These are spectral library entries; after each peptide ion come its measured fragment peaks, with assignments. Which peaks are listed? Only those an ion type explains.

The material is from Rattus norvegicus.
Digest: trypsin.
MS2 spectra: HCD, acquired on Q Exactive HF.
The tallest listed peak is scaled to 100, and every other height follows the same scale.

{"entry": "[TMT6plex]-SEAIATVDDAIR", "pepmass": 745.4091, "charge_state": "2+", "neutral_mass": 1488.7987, "peakList": [[175.119, 94, "y1"], [230.171, 100, "tag ion"], [317.203, 81, "b1"], [359.241, 74, "y3"], [446.247, 25, "b2"], [474.269, 57, "y4"], [517.282, 31, "b3"], [630.369, 28, "b4"], [701.404, 26, "b5"], [736.409, 26, "prec-H2O 2+"], [802.456, 15, "b6"], [860.450, 21, "y8"], [1016.549, 30, "b8"], [1131.578, 35, "b9"]]}
Match probability: 0.99